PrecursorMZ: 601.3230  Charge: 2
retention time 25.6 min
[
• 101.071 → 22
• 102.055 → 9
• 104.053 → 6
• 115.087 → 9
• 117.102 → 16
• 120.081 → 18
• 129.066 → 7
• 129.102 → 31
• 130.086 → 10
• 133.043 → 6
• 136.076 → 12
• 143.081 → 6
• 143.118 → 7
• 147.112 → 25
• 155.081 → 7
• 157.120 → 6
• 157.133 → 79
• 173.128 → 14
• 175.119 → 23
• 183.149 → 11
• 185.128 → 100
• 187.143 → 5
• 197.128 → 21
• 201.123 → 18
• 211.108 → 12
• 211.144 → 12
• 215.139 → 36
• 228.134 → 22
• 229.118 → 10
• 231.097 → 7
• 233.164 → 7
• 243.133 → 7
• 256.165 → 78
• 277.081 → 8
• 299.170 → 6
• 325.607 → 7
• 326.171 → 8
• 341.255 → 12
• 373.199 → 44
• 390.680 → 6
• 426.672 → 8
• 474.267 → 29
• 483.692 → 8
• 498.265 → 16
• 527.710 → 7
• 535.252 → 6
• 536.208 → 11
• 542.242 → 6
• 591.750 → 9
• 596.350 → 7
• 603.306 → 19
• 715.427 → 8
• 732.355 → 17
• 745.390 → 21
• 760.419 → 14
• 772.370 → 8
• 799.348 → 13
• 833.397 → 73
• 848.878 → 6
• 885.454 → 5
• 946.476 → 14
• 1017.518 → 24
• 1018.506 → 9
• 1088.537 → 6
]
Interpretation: LAAITEEGLER, probability 0.99
Mods: none; Calculated monoisotopic mass: 1200.6350 Da; Precursor mass error: -3.0 ppm; Share of listed intensity explained: 51%; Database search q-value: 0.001; Measured neutral mass: 1200.631 Da
Peak labels: Imm-E = 102.055, int(AA-CO) = 115.087, int(AA) = 143.081, a2 = 157.133, y1 = 175.119, b2 = 185.128, int(IT-CO) = 187.143, int(IT-H2O) = 197.128, int(IT) = 215.139, int(TE) = 231.097, int(LE) = 243.133, b3 = 256.165, y4 = 474.267, y5 = 603.306, y6 = 732.355, y7 = 833.397, y8 = 946.476, y9 = 1017.518

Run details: Taxon: Salmo salar. Conditions of this sample: material: blood serum. enzyme=trypsin. Data were collected with HCD fragmentation on Q Exactive.